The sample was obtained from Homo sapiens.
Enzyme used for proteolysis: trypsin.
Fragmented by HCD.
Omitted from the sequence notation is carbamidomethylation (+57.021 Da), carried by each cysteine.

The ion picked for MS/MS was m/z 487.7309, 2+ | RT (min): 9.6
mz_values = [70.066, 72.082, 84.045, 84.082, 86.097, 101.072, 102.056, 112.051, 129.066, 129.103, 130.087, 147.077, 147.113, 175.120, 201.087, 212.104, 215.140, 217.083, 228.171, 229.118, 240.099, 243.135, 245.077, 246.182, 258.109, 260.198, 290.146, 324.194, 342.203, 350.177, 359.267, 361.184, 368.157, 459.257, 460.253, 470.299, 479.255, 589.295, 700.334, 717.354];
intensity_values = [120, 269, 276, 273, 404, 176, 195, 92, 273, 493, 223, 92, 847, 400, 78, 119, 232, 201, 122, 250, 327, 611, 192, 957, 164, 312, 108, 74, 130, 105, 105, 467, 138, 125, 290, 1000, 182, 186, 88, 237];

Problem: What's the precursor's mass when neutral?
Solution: 973.447 Da, which is the difference m/z − 1.00728 multiplied by 2.

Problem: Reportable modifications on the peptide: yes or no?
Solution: Modifications to report: none.

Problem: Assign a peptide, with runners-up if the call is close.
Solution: EQQEVADR - very likely, 95%

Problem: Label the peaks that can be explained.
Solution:
m/z 72.08: Imm-V
m/z 84.05: Imm-E-H2O
m/z 101.07: Imm-Q
m/z 102.06: a1
m/z 175.12: y1
m/z 240.10: b2-H2O
m/z 258.11: b2
m/z 290.15: y2
m/z 350.18: y6-H2O++
m/z 361.18: y3
m/z 368.16: b3-H2O
m/z 460.25: y4
m/z 589.30: y5
m/z 700.33: y6-NH3
m/z 717.35: y6

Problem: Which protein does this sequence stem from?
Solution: Serine hydrolase RBBP9 (RBBP9, O75884), residues 145 to 152.

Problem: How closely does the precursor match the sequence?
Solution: The mass error is +0.8 ppm, as the calculated m/z is 487.7305.

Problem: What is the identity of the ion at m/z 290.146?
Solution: m/z: 290.146 | Ion: y2 | Description: the last 2 residues (DR), charge 1+